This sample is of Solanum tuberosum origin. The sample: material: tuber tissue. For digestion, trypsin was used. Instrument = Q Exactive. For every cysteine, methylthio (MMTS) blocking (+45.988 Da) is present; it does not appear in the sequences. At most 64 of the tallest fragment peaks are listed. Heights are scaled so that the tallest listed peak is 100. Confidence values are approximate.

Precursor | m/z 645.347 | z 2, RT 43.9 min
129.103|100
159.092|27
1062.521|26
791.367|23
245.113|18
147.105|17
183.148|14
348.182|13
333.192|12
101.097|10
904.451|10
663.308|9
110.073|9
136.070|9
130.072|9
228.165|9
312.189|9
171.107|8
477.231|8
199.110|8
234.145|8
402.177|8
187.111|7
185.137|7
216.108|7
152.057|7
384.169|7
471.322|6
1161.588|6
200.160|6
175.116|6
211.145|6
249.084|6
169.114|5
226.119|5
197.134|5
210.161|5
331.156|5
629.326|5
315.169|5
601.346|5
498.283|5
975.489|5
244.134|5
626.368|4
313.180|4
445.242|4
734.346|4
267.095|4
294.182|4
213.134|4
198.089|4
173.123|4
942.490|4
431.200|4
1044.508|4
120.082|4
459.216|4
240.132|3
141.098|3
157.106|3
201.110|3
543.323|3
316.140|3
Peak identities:
m/z 129.103: y1-H2O
m/z 159.092: imm W
m/z 210.161: b2-H2O
m/z 211.145: b2-NH3
m/z 234.145: y2
m/z 459.216: y4-H2O
m/z 477.231: y4
m/z 663.308: y5
m/z 734.346: y6
m/z 791.367: y7
m/z 904.451: y8
m/z 975.489: y9
m/z 1044.508: y10-H2O
m/z 1062.521: y10
m/z 1161.588: y11
Best match: KVSAIGAWENSK
Certainty: 99%
Mods: none; Elemental formula: C57H92N16O18; Calculated monoisotopic mass: 1288.6776 Da; Cleavages seen: 9 of 11; Residues the ladder does not order: E9-N10, S11-K12